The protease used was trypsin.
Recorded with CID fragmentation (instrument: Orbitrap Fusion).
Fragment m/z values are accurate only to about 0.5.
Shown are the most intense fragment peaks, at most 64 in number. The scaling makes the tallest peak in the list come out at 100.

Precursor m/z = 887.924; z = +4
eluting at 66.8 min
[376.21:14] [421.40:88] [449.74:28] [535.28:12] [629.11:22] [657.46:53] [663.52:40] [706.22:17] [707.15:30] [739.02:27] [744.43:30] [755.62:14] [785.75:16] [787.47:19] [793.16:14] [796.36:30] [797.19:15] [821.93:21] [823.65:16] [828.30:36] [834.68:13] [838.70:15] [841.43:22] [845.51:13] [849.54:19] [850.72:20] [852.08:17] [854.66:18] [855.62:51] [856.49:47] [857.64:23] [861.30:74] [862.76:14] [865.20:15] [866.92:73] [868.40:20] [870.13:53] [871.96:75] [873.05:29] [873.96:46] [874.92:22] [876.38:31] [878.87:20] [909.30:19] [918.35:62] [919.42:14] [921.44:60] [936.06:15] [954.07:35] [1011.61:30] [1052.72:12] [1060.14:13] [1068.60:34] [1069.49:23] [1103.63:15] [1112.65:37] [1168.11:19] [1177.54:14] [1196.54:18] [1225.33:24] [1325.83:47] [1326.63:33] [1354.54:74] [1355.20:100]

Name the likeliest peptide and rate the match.
1. (tmt)-VVDYSQFQESDDADEDYGRDSGPPTK(ac)K(tmt) (99%)

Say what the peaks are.
376.21 is y1; 744.43 is y4; 841.43 is y5; 421.40 is y5²⁺; 449.74 is y6²⁺; 629.11 is y9²⁺; 657.46 is y10²⁺; 739.02 is y11²⁺; 861.30 is y13²⁺; 918.35 is y14²⁺; 954.07 is y15²⁺; 1011.61 is y16²⁺; 1112.65 is y18²⁺; 1177.54 is y19²⁺; 706.22 is b4; 921.44 is b6; 1068.60 is b7; 1196.54 is b8; 1225.33 is b19²⁺; 1354.54 is b22²⁺; 852.08 is y13-H2O²⁺; 1060.14 is y17-H2O²⁺; 1103.63 is y18-H2O²⁺; 1325.83 is b9 or b21²⁺; 1069.49 is b7 13C